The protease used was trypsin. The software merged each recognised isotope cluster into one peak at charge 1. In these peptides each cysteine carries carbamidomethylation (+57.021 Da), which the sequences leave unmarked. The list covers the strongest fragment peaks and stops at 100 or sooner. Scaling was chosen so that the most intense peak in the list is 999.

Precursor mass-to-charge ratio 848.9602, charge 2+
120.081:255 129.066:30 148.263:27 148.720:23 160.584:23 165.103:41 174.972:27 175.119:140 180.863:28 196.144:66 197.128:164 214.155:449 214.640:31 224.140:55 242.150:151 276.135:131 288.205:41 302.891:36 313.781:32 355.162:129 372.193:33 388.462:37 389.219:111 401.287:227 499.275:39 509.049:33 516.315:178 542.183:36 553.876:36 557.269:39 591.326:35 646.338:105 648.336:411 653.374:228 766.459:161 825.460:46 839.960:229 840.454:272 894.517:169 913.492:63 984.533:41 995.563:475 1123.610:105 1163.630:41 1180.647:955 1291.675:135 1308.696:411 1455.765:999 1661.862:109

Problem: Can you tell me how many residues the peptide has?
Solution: Its length is 14 residues.

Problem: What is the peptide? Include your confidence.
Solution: QIFQGQTQIHDILR (firm)

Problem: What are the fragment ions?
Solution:
175.12: y1
288.21: y2
401.29: y3
516.32: y4
653.37: y5
766.46: y6
894.52: y7
995.56: y8
1123.61: y9
1180.65: y10
1308.70: y11
1455.77: y12
242.15: b2
389.22: b3
1163.63: y10-17
1291.68: y11-17
646.34: y11-17^2+
224.14: b2-18
372.19: b3-17
557.27: b5-17
214.16: a2
839.96: precursor-18^2+
840.45: precursor-17^2+
276.14: int FQ
120.08: imm(F)